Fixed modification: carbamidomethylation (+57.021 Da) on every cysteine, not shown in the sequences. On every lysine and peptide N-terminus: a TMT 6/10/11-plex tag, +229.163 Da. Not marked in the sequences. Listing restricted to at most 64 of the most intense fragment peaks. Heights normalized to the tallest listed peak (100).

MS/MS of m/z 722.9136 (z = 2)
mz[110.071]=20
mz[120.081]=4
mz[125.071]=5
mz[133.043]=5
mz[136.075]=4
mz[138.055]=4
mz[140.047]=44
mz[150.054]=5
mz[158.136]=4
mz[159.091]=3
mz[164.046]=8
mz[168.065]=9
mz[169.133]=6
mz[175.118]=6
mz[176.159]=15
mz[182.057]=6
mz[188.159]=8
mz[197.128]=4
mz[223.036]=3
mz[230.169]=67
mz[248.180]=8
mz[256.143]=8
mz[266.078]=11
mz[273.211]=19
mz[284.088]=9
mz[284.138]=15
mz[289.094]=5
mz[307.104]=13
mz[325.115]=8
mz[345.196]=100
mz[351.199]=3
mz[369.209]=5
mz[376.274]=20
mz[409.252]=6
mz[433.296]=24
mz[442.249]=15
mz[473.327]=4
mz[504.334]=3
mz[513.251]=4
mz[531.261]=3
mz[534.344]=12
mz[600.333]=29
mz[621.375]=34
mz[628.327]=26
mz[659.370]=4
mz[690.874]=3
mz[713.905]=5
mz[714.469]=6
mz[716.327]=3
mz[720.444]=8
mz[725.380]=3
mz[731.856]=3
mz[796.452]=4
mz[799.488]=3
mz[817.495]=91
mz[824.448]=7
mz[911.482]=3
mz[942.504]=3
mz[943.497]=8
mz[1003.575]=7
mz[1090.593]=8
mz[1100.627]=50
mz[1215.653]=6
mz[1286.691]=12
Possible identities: {"DPWPVSTGK": "very high"}
Modifications: only the fixed ones | Elemental formula: C61[13C]8H107N13[15N]2O18 | Monoisotopic mass: 1443.8128 Da | Intensity explained: 65% | Source protein: Protein transport protein SEC23 (NEMVEDRAFT_v1g187740, A7SB00) | Location: 254-262 | Order not fixed by the main ion series: none
Explained peaks: 376.27 = y1, 433.30 = y2, 534.34 = y3, 621.38 = y4, 720.44 = y5, 817.50 = y6, 409.25 = y6^2, 1003.58 = y7, 1100.63 = y8, 345.20 = b1, 442.25 = b2, 628.33 = b3, 725.38 = b4, 824.45 = b5, 911.48 = b6, 799.49 = y6-H2O, 600.33 = a3, 796.45 = a5, 713.91 = parent-H2O^2, 169.13 = internal-PV-CO, 197.13 = internal-PV, 256.14 = internal-PW-CO, 284.14 = internal-PW, 159.09 = immonium W, 230.17 = tag ion

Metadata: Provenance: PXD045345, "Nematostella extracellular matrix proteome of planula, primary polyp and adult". Source organism: Nematostella vectensis. The sample: material: decellularized mesoglea (extracellular matrix). The peptides result from digestion with trypsin. Instrument: Q Exactive.